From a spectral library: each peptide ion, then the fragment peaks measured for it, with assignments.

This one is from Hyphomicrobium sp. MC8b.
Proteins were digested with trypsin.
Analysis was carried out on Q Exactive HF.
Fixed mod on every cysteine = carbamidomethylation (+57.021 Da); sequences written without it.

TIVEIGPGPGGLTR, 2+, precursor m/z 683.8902
101.071|9
110.072|25
120.081|15
129.092|4
129.102|89
129.113|4 "imm R"
130.086|8
136.076|24
143.118|4
147.113|13
155.081|4 "int(GP)"
159.113|44
175.119|18 "y(1)"
178.053|19
183.149|30
187.108|26
187.144|76 "a(2)"
197.129|4 "b(2)-H2O"
201.123|13 "int(VE-CO)"
211.144|14
215.139|68 "b(2)"
229.118|26 "int(VE)"
240.135|9
253.093|5
258.142|4
272.170|7
284.124|9
294.180|9
312.191|5
314.207|18 "b(3)"
326.169|12
327.167|4
355.244|4
359.028|11
396.215|4
425.239|4 "b(4)-H2O"
443.249|17 "b(4)"
489.286|4
509.224|4
600.346|10 "y(6)"
605.322|18
612.380|4
623.316|4
657.370|9 "y(7)"
725.463|8
726.466|8
733.415|31
754.422|63 "y(8)"
792.418|4
793.422|8
794.416|13 "y(9)-NH3"
811.442|100 "y(9)"
819.410|11
825.535|4
905.455|7
924.530|37 "y(10)"
925.566|22
926.587|20
1038.672|4
1039.663|8
1053.567|23 "y(11)"
1135.727|14
1136.720|44
1152.633|19 "y(12)"
How sure: 0.99